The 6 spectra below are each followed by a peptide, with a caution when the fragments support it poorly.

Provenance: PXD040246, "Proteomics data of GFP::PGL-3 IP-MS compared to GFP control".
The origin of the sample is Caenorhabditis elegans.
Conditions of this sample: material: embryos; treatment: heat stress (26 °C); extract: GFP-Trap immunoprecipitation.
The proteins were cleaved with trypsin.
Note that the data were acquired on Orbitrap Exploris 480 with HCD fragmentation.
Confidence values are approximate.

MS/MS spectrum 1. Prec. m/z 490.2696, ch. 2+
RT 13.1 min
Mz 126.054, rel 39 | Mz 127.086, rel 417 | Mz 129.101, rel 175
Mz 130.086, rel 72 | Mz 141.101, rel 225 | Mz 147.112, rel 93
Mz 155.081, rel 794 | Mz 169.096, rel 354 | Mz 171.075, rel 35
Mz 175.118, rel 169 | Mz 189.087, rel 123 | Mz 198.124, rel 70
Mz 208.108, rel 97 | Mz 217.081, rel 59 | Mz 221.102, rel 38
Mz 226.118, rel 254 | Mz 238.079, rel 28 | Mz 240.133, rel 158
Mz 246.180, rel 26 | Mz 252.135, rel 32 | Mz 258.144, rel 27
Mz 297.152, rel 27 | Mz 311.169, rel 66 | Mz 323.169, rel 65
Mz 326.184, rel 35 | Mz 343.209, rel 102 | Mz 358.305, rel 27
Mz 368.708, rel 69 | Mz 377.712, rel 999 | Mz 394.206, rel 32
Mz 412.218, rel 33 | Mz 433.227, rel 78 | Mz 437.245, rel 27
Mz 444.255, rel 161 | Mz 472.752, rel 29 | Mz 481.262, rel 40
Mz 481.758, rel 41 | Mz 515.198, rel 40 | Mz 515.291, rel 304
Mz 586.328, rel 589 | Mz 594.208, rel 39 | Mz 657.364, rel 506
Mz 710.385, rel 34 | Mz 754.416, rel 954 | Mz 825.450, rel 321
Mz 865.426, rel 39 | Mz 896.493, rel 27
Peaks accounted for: 377.712 = y8++ | 754.416 = y8+ | 155.081 = b2+ | 586.328 = y6+ | 657.364 = y7+ | 127.086 = a2+ | 169.096 = internal-PA | 825.450 = y9+ | 515.291 = y5+ | 226.118 = b3+ | 141.101 = internal-PA-CO | 175.118 = y1+ | 444.255 = y4+ | 240.133 = internal-APA | 343.209 = y3+ | 208.108 = b3-H2O+ | 198.124 = a3+ | 368.708 = y8-H2O++ | 311.169 = internal-APAA | 323.169 = b4+ | 481.758 = precursor-NH3++ | 481.262 = precursor-H2O++ | 326.184 = y3-NH3+ | 412.218 = internal-PAAAT | 394.206 = b5+
Leading candidate: GPAPAAATPAR, probability 99%
Elemental formula: C42H70N14O13
Protein match: 26S proteasome non-ATPase regulatory subunit 2 (rpn-1, Q9GZH5)
Residues: 635-645
Protein's organism: Caenorhabditis elegans

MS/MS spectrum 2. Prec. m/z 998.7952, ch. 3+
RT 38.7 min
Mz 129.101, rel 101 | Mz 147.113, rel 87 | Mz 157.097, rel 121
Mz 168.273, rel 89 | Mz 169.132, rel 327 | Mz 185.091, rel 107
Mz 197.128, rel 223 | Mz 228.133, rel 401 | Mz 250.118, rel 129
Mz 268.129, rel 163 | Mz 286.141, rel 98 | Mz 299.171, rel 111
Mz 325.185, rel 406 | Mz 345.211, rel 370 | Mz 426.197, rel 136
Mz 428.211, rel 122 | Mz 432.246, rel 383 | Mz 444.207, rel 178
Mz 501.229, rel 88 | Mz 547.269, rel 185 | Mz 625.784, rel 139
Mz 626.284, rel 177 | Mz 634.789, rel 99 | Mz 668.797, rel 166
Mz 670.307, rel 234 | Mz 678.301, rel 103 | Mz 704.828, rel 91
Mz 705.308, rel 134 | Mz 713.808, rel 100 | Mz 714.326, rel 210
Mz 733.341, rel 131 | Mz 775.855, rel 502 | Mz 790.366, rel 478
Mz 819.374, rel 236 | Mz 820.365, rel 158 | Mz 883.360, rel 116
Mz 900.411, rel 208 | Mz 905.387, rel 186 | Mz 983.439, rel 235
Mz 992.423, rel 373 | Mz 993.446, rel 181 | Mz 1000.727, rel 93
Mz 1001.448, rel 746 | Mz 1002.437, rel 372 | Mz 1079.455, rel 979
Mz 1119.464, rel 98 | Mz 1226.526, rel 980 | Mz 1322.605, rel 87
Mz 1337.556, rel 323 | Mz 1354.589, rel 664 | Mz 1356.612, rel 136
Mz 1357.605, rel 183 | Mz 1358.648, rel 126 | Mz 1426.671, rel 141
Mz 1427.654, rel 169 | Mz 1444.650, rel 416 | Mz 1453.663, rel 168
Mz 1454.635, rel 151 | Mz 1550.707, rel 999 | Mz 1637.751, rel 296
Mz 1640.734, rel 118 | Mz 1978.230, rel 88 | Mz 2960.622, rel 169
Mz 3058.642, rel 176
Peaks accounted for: 1550.707 = y14+ | 1226.526 = y11+ | 1079.455 = y10+ | 1001.448 = b9+ | 1354.589 = y12+ | 775.855 = y14++ | 790.366 = y7+ | 1444.650 = b14+ | 325.185 = internal-PVQ | 228.133 = b2+ | 432.246 = y4+ | 992.423 = y9+ | 345.211 = y3+ | 169.132 = internal-PV-CO | 1337.556 = y12-NH3+ | 1637.751 = y15+ | 819.374 = y15++ | 983.439 = b9-H2O+ | 670.307 = b13-H2O++ | 197.128 = internal-PV | 714.326 = b14-NH3++ | 900.411 = b8+ | 905.387 = y8+ | 547.269 = y5+ | 1357.605 = b13+ | 993.446 = b19-NH3++ | 444.207 = internal-AEKN(+0.98) | 1453.663 = y13+ | 668.797 = y12-H2O++ | 268.129 = internal-TPS-H2O | 733.341 = y6+ | 428.211 = b4+ | 157.097 = internal-PS-CO | 299.171 = b3+ | 185.091 = internal-PS | 129.101 = y1-H2O+ | 634.789 = b12-H2O++ | 286.141 = internal-TPS | 501.229 = b9++ | 147.113 = y1+
Leading candidate: LNAEKN(+0.98)DNTPSTASPVQFSSDGWDSPTK, probability 55%; alternatively LNAEKNDN(+0.98)TPSTASPVQFSSDGWDSPTK, probability 40%
The site of the modification is ambiguous.
Protein match: Guanyl-specific ribonuclease pgl-3 (pgl-3, G5EBV6)
Residues: 521-548
Protein's organism: Caenorhabditis elegans

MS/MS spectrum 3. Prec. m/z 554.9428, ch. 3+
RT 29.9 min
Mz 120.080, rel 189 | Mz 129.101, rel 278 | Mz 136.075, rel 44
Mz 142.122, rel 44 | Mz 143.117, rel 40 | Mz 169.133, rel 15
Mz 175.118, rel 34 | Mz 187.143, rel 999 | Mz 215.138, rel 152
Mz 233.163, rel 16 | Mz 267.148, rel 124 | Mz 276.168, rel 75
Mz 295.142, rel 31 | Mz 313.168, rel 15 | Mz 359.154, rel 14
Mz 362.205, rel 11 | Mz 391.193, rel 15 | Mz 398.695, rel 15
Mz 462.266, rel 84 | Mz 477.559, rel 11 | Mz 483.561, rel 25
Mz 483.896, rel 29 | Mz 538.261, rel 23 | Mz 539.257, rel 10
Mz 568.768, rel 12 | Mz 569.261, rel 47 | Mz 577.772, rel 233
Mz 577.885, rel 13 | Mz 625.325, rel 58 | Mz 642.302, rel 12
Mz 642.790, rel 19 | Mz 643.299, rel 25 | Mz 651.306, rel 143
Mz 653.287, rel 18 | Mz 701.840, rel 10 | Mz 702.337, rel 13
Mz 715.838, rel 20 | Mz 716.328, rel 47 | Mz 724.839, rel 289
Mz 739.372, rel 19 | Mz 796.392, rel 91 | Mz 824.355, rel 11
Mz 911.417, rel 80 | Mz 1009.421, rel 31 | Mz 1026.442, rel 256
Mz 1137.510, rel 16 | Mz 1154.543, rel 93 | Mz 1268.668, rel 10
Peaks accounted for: 187.143 = a2+ | 724.839 = y11++ | 1026.442 = y8+ | 577.772 = y9++ | 120.080 = immonium F | 215.138 = b2+ | 651.306 = y10++ | 267.148 = internal-FF-CO | 1154.543 = y9+ | 796.392 = y6+ | 462.266 = y3+ | 911.417 = y7+ | 276.168 = y2+ | 625.325 = y4+ | 716.328 = y11-NH3++ | 569.261 = y9-NH3++ | 136.075 = immonium Y | 175.118 = y1+ | 295.142 = internal-FF | 1009.421 = y8-NH3+ | 483.896 = y11+++ iso1 | 483.561 = y11+++ | 538.261 = internal-FFKD | 715.838 = y11-H2O++ | 642.790 = y10-NH3++ | 739.372 = y5+ | 1137.510 = y9-NH3+ | 313.168 = y4++ | 398.695 = y6++ | 391.193 = internal-FKD | 359.154 = internal-KDD | 568.768 = y9-H2O++ | 642.302 = y10-H2O++ | 362.205 = b3+
Leading candidate: TIFFKDDGNYK(+58.01)TR, probability 75%

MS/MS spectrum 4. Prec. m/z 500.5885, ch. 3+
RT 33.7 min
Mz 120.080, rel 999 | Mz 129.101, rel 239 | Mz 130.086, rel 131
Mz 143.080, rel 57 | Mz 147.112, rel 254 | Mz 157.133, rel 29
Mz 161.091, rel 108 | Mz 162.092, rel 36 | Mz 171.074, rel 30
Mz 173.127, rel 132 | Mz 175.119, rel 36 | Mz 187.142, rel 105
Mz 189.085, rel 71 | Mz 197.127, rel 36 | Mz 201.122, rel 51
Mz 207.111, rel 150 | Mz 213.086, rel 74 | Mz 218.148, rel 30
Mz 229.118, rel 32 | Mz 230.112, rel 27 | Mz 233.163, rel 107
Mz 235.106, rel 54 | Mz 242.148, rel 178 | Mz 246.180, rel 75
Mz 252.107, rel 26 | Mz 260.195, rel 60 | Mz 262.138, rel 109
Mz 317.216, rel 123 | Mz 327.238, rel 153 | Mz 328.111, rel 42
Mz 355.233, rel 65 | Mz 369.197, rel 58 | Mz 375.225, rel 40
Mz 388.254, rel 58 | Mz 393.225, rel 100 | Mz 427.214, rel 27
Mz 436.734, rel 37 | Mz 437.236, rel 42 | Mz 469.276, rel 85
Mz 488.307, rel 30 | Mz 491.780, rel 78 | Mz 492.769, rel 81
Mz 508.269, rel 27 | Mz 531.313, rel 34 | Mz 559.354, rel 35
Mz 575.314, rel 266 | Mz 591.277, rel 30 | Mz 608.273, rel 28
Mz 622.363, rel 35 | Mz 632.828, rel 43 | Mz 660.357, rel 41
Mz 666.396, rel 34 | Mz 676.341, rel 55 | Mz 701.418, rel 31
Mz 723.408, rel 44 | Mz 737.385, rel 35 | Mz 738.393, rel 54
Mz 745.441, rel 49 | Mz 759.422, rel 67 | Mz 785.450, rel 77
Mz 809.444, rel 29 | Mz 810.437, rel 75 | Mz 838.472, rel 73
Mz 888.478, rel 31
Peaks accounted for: 120.080 = immonium F | 575.314 = y10++ | 147.112 = y1+ | 129.101 = y1-H2O+ | 207.111 = a2+ | 130.086 = y1-NH3+ | 262.138 = y2+ | 469.276 = y8++ | 213.086 = internal-DP | 838.472 = y7+ | 676.341 = y12++ | 235.106 = b2+ | 201.122 = internal-ID-CO | 632.828 = y11++ | 328.111 = internal-DPD | 375.225 = y3+ | 229.118 = internal-ID | 701.418 = y6+ | 488.307 = y4+ | 252.107 = internal-HN
Leading candidate: FSDPDVHNVIIDK isolated at M+1, probability 99%
Elemental formula: C67H103N17O22
Protein match: Structural maintenance of chromosomes protein 6 homolog smc-6 (smc-6, G5EG17)
Residues: 598-610
Protein's organism: Caenorhabditis elegans

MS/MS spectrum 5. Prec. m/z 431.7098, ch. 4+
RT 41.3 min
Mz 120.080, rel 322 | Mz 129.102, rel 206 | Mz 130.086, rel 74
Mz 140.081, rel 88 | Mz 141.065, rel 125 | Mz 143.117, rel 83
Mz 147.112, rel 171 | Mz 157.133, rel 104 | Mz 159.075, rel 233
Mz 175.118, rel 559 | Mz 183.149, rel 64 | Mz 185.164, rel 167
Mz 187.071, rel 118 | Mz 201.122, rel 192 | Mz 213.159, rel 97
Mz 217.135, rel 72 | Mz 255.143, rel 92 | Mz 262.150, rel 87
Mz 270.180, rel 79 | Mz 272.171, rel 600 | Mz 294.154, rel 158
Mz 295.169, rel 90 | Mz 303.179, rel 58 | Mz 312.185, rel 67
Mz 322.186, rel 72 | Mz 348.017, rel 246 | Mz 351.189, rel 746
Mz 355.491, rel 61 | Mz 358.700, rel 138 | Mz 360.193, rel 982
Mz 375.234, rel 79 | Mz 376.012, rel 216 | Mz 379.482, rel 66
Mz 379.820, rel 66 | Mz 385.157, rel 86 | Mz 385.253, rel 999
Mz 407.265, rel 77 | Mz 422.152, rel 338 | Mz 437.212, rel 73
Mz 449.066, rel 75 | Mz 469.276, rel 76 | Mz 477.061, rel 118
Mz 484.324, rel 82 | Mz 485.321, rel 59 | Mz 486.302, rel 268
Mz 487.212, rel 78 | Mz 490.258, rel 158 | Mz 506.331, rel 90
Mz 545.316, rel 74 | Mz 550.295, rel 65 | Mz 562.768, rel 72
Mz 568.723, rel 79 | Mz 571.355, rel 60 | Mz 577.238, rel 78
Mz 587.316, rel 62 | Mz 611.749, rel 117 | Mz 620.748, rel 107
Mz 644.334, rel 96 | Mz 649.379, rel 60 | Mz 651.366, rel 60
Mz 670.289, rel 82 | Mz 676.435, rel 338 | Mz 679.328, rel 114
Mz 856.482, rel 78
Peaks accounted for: 385.253 = y3+ | 272.171 = y2+ | 175.118 = y1+ | 611.749 = b12-H2O++ | 620.748 = b12++ | 255.143 = y2-NH3+ | 670.289 = b13++ | 484.324 = y4+ | 568.723 = b11-NH3++ | 577.238 = b11++ | 487.212 = b5+ | 562.768 = y10++ | 571.355 = y5+
Leading candidate: KGDGEIEGLTDSVLPR and a calcium ion in place of two protons (+37.947 Da), position not fixed by the fragments, probability 40%

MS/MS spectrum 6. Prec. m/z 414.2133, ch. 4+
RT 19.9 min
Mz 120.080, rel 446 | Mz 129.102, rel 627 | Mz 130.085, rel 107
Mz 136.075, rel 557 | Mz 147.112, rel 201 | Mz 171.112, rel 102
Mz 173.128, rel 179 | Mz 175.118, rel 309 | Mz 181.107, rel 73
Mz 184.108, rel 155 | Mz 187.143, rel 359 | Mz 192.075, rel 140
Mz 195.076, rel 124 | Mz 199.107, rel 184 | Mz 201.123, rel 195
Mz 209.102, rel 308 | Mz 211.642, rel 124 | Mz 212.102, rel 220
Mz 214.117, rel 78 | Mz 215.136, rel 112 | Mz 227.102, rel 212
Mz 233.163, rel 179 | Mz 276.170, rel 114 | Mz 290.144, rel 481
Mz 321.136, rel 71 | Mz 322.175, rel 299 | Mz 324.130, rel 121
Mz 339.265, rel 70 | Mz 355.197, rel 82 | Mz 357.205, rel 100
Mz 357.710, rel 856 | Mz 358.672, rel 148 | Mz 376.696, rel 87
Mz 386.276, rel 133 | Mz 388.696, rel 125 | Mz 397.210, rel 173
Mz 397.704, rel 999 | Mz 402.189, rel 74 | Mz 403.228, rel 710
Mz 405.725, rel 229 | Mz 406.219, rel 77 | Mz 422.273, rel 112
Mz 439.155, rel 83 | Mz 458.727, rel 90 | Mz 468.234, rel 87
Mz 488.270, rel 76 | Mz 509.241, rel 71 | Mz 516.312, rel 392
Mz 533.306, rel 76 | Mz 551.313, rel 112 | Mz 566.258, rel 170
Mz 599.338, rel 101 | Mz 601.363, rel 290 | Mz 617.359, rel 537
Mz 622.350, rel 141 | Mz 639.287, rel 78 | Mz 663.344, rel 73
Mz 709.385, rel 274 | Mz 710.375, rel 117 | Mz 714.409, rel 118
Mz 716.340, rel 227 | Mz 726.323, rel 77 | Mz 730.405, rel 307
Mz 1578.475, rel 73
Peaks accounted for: 403.228 = y7-NH3++ | 129.102 = y1-H2O+ | 136.075 = immonium Y | 120.080 = immonium F | 209.102 = b2+ | 709.385 = y6+ | 147.112 = y1+ | 622.350 = y5+ | 211.642 = y3++ | 324.130 = b3+ | 422.273 = y3+ | 551.313 = y4+ | 130.085 = y1-NH3+ | 439.155 = b4+ | 355.197 = y6++ | 533.306 = y4-H2O+ | 181.107 = a2+
Leading candidate: AHDDKYTLSAEFKK isolated at M+1, probability 99%
Elemental formula: C74H113N19O24
Protein match: Signal peptidase complex subunit 2 (spcs-2, Q9XWW1)
Residues: 123-136
Protein's organism: Caenorhabditis elegans